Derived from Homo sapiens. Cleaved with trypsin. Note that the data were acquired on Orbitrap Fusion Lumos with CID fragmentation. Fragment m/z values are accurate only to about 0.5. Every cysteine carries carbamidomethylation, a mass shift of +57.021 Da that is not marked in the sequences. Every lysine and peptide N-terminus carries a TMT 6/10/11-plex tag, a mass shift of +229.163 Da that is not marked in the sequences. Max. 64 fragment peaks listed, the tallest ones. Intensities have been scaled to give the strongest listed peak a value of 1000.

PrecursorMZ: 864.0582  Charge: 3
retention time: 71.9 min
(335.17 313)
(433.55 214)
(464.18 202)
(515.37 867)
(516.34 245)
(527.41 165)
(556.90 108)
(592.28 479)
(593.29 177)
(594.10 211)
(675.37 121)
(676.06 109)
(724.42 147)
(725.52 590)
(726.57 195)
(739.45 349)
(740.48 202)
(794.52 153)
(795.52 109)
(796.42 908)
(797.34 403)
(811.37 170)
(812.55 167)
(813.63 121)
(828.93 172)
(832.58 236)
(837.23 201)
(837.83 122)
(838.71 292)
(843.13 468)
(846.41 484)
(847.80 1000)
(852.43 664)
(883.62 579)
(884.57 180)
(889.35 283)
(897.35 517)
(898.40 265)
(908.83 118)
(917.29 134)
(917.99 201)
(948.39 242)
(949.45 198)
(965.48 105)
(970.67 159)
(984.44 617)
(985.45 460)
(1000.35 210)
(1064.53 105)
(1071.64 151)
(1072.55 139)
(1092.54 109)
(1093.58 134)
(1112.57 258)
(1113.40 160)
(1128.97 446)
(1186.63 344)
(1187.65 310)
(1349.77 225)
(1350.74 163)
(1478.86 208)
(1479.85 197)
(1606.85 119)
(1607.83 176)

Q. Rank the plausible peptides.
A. DGLPLSASTDYEQSTGM[+15.9949]QECR, 99%

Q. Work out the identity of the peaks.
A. 335.17 y2, 464.18 y3, 515.37 b3, 516.34 b3 13C, 556.90 y9^2, 592.28 y4, 593.29 y4 13C, 594.10 b10^2, 675.37 b11^2, 725.52 b5, 726.57 b5 13C, 739.45 y5, 740.48 y5 13C, 794.52 b6-18, 796.42 y6, 797.34 y6 13C, 838.71 b14-18^2, 847.80 b14^2, 883.62 b7, 884.57 b7 13C, 897.35 y7, 898.40 y7 13C, 970.67 b8, 984.44 y8, 985.45 y8 13C, 1000.35 b17^2, 1071.64 b9, 1112.57 y9, 1113.40 y9 13C, 1128.97 b19^2, 1186.63 b10, 1187.65 b10 13C, 1349.77 b11, 1350.74 b11 13C, 1478.86 b12, 1479.85 b12 13C, 1606.85 b13

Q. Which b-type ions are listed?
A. b3, b5, b7, b8, b9, b10, b11, b12, b13, b14, b17 and b19.

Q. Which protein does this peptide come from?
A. Vesicle-trafficking protein SEC22a (SEC22A, Q96IW7), residues 14 to 34.

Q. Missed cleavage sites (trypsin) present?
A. No, none.

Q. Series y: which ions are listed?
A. y2, y3, y4, y5, y6, y7, y8 and y9.